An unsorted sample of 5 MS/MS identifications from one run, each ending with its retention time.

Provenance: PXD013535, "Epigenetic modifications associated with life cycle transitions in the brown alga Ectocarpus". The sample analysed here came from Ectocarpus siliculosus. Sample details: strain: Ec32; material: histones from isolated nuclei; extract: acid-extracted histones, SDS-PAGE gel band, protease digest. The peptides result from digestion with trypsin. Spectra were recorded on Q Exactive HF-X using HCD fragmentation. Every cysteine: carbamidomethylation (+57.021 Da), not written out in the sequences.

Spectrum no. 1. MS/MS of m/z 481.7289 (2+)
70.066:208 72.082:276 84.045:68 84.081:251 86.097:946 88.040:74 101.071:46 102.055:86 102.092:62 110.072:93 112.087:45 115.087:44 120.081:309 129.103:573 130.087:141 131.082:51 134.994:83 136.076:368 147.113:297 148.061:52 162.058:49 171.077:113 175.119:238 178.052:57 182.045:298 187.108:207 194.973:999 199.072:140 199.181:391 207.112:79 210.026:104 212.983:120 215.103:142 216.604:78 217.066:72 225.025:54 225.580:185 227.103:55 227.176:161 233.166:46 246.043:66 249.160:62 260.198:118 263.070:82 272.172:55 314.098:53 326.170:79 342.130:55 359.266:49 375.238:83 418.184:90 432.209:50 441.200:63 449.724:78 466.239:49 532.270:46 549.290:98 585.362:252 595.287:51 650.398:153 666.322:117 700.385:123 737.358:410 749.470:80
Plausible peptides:
- DM[Oxidation]DPEVLK (confident)
Ions assigned:
  70.07 P immonium
  72.08 V immonium
  84.05 E-H2O immonium
  84.08 K-NH3 immonium
  86.10 L/I immonium
  88.04 a1
  102.06 E immonium
  129.10 y1-H2O
  130.09 y1-NH3
  147.11 y1
  199.07 b2-CH4SO
  260.20 y2
  263.07 b2
  314.10 b3-CH4SO
  326.17 int PEV
  342.13 int DPE
  359.27 y3
  441.20 int DPEV
  585.36 y5
  700.39 y6
Likely interfering peptide: LLAAEQYR, charge 2, m/z 482.27; its peaks: y1 175.12, b2 227.18, y3 466.24, y4 595.29, y5 666.32, y6 737.36
Elution time: 35.8 minutes

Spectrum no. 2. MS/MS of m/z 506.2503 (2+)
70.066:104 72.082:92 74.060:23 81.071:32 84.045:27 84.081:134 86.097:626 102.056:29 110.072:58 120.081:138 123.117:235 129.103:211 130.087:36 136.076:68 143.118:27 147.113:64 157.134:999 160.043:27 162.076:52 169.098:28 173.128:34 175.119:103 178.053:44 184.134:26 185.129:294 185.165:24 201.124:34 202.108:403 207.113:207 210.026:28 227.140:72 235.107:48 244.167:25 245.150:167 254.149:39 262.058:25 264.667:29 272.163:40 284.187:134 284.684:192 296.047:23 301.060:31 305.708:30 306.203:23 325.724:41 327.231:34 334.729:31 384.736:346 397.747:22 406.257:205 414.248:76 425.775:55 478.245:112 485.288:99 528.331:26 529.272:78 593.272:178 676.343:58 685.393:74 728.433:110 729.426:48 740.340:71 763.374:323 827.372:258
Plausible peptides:
- AISFDGM[Oxidation]VR (confident)
Ions assigned:
  72.08 V immonium
  86.10 L/I immonium
  120.08 F immonium
  157.13 a2
  173.13 int IS-CO
  175.12 y1
  185.13 b2
  201.12 int IS
  207.11 int SF-CO
  235.11 int SF
  244.17 a3
  254.15 b3-H2O
  272.16 b3
  414.25 y4-CH4SO
  478.25 y4
  529.27 y5-CH4SO
  593.27 y5
  676.34 y6-CH4SO
  740.34 y6
  763.37 y7-CH4SO
  827.37 y7
Elution time: 44.2 minutes

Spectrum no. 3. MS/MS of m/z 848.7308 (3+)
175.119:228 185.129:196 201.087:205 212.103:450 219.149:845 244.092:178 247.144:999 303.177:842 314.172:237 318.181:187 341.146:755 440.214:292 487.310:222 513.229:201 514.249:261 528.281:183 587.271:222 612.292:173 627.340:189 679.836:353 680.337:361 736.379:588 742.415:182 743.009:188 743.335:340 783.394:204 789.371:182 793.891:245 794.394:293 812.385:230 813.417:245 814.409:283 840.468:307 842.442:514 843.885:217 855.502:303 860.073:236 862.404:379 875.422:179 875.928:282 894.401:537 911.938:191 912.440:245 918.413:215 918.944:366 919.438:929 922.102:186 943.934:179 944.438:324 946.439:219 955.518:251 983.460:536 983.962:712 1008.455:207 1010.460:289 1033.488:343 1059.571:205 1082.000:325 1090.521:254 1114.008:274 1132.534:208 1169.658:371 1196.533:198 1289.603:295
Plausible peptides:
- VFAPNEVTGASQFWYLM[Oxidation]HQM[Oxidation]R (confident)
Ions assigned:
  175.12 y1
  219.15 a2
  247.14 b2
  318.18 b3
  341.15 int PNE
  440.21 int PNEV
  587.27 y4
  743.01 y18 3+
  783.39 y6-CH4SO
  843.89 y13 2+
  862.40 y14-CH4SO 2+
  894.40 y14 2+
  911.94 y15-CH4SO 2+
  912.44 y15-CH4SO 2+ M+1
  943.93 y15 2+
  944.44 y15 2+ M+1
  1008.46 y16 2+
  1010.46 y7
  1082.00 y18-CH4SO 2+
  1114.01 y18 2+
  1132.53 y8-CH4SO
  1196.53 y8
Likely interfering peptide: KGDQVTLIGFGTFSVK, charge 2, m/z 848.97; its peaks: b5 528.28, y8 842.44, y9 955.52, y11 1169.66
Elution time: 71.1 minutes

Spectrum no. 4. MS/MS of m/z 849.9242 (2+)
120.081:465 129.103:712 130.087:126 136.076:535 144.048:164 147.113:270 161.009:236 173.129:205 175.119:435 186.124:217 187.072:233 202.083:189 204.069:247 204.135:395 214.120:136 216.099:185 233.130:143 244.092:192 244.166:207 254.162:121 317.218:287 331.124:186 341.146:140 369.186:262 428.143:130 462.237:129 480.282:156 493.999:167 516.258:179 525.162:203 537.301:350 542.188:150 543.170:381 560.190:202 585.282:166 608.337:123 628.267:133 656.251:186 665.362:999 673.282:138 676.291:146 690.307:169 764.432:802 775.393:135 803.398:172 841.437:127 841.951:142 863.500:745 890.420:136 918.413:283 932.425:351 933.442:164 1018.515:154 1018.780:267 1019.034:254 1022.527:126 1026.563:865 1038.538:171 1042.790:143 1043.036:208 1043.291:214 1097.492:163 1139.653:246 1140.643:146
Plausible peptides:
- SGGENDLYVVGAGYLGK (confident)
Ions assigned:
  129.10 y1-H2O
  130.09 y1-NH3
  136.08 Y immonium
  147.11 y1
  186.12 y2-H2O
  187.07 int GE
  202.08 b3
  204.14 y2
  216.10 int EN-CO
  244.09 int EN
  317.22 y3
  331.12 b4
  428.14 b5-NH3
  480.28 y4
  537.30 y5
  542.19 b6-H2O
  543.17 b6-NH3
  560.19 b6
  608.34 y6
  656.25 b7-NH3
  665.36 y7
  673.28 b7
  764.43 y8
  863.50 y9
  1026.56 y10
  1139.65 y11
Elution time: 69.1 minutes

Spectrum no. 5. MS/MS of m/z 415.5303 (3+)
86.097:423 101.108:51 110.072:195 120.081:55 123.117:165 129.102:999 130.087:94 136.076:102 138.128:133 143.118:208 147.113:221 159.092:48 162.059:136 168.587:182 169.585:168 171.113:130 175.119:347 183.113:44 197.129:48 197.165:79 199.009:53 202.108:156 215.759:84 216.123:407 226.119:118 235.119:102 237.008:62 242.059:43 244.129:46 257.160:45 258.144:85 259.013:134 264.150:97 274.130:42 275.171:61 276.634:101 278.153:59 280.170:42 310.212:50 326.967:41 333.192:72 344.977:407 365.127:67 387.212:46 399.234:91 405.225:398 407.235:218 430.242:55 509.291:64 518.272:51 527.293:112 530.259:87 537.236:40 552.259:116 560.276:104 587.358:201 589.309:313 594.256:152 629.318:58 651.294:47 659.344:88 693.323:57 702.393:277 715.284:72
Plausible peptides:
- HPGIM[Oxidation]VGM[Oxidation]DQK (confident)
Ions assigned:
  86.10 L/I immonium
  101.11 K immonium
  110.07 H immonium
  129.10 y1-H2O
  130.09 y1-NH3
  147.11 y1
  235.12 b2
  257.16 y2-H2O
  258.14 y2-NH3
  274.13 b3-H2O
  275.17 y2
  276.63 b5 2+
  387.21 b4-H2O
  405.23 b4
  530.26 y5-CH4SO
  537.24 y4
  552.26 b5
  594.26 y5
  693.32 y6
Elution time: 24.0 minutes